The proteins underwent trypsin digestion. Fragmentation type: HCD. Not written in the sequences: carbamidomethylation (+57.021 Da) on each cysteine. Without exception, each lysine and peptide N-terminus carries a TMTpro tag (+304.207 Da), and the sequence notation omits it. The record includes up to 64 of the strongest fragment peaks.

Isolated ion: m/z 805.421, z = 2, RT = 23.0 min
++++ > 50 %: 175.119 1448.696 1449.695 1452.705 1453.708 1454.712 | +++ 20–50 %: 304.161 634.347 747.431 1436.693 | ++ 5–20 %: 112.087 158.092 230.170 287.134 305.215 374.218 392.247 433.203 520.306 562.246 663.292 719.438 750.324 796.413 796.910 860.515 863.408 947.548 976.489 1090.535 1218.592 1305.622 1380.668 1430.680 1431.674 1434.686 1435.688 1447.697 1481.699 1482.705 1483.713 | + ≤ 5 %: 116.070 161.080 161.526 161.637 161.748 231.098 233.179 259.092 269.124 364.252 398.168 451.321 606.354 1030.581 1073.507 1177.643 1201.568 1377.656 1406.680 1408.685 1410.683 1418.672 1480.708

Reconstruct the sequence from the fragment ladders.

Neutral precursor mass: 1608.827 Da, from m/z 805.421 at charge 2+.

Here is the y series, read from the C-terminus and starting from water plus a proton (19.018):
y1 175.119: +156.101 = R
y2 304.161: +129.042 = E
y3 433.203: +129.042 = E
y4 562.246: +129.043 = E
y5 663.292: +101.046 = T
y6 750.324: +87.032 = S
y7 863.408: +113.084 = L/I
y8 976.489: +113.081 = L/I
y9 1090.535: +114.046 = N
y10 1218.592: +128.057 = Q
End of the y ladder to MH+: 391.24 = S with the terminal +304.21

b fragments, read from the N-terminus, starting with one proton (1.007):
b1 392.247: +391.240 = S with the terminal +304.21
b2 520.306: +128.059 = Q
b3 634.347: +114.041 = N
b4 747.431: +113.084 = L/I
b5 860.515: +113.084 = L/I
b6 947.548: +87.033 = S
b8 1177.643: +230.095 = a gap consistent with E + T, or M + V
Delta (MH+ - H2O - last b): 414.18 = residues not identified by this step

The peptide SQNILSTEEER is the match, with a theoretical mass of 1608.828 Da. Note that the steps do not separate L from I.

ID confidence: almost certain
What each peak is: y(1) 175.119; y(2) 304.161; b(3) 634.347; b(4) 747.431; y(3) 433.203; b(5) 860.515; y(7) 863.408; y(6) 750.324; b(1) 392.247; prec-NH3++ 796.910; y(10) 1218.592; y(9) 1090.535; y(8) 976.489; a(4) 719.438; cleaved tag 305.215; b(2) 520.306; y(1)-NH3 158.092; y(5) 663.292; b(6) 947.548; immonium R-NH3 112.087; y(4) 562.246; y(2)-NH3 287.134; prec-H2O++ 796.413; y(10)-NH3 1201.568; a(1) 364.252; b(8) 1177.643; y(9)-NH3 1073.507; a(3) 606.354; b(7)-H2O 1030.581